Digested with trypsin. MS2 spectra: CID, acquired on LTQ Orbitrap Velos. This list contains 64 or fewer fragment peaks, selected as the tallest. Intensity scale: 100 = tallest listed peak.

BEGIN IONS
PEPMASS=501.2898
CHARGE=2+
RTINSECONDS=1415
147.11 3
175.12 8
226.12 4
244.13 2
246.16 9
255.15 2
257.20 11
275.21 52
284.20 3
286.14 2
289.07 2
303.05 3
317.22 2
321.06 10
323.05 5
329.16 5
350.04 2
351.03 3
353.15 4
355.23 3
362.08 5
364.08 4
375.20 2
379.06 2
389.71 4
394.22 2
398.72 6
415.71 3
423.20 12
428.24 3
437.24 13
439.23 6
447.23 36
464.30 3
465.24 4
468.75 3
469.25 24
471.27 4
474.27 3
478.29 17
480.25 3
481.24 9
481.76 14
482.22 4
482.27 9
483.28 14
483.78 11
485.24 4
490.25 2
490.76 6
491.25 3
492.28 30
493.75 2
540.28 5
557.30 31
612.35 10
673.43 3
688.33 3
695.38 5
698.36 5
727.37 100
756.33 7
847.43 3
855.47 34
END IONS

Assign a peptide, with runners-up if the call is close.
GRN[+0.9840]AVIDKK (confidence 0.85)

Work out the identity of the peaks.
727.37,b7
275.21,y2
855.47,b8
492.28,parent-H2O^2
257.20,y2-H2O
612.35,b6
329.16,b3
284.20,int(AVI)
673.43,y6
147.11,y1
428.24,b8^2
244.13,int(DK)
286.14,int(N[+0.9840]AV)

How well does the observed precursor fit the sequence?
Error -1.5 ppm vs. calculated m/z 501.2905.

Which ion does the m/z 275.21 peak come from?
The peak at m/z 275.21 comes from y2, that is, the last 2 residues (KK), charge 1+.

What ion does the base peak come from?
It is b7 at m/z 727.37: the first 7 residues (GRNAVID), charge 1+.